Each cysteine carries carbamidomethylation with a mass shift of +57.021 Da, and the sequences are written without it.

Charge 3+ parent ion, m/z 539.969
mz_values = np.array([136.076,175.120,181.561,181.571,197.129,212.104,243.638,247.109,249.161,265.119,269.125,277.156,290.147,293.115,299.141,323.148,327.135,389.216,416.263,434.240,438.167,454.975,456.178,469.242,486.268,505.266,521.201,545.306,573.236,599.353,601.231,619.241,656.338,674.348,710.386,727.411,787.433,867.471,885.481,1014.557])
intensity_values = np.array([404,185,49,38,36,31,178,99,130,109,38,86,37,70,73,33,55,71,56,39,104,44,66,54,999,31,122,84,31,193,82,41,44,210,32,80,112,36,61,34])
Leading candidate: YLVEVGK[Acetyl]IEEAK[Acetyl]R (fairly confident, 90%)
Mods: acetylation on K7 and acetylation on K12 | Elemental formula: C73H120N18O23 | Calculated mass: 1616.8774 Da | Explained intensity: 32% | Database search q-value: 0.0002 | Stretches of unproven order: Y1-L2, V3-E4, G6-K7, A11-K12
Peak annotations:
175.120 → y1
416.263 → y3
545.306 → y4
674.348 → y5
787.433 → y6
1014.557 → y8
277.156 → b2
505.266 → b4
656.338 → y5-H2O
249.161 → a2
136.076 → imm(Y)

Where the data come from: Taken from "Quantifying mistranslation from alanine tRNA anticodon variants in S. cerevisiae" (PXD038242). The sample analysed here came from Saccharomyces cerevisiae. Enzyme: trypsin. Fragmentation was carried out by HCD, with Orbitrap Eclipse as the instrument.